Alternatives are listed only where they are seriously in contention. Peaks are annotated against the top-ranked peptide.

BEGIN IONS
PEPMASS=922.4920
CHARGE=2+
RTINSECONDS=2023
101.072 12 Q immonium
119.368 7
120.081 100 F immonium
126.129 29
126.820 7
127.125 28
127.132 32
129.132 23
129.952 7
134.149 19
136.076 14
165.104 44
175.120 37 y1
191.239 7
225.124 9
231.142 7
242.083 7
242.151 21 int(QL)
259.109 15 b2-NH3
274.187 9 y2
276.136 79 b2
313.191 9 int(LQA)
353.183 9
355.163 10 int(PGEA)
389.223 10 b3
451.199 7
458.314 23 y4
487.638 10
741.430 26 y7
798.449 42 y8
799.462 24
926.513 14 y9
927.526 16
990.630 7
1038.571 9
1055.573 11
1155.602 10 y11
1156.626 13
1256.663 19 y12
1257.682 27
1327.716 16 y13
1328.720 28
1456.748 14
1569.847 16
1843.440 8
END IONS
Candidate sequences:
1. FQLQATTQQGPGEAIVR (prob. 0.99)
Modifications: none | Molecular formula: C80H130N24O26 | Theoretical neutral mass: 1842.9588 Da | Bond coverage: 11 of 16 | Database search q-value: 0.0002 | Precursor neutral mass: 1842.969 Da | Residues whose order the peaks leave open: F1-Q2, T7-Q8, P11-E13, A14-I15

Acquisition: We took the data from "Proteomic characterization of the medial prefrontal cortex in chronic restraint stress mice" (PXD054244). The sample material stems from Mus musculus. Experimental condition: material: medial prefrontal cortex. The protease used was trypsin. Recorded on Orbitrap Fusion Lumos.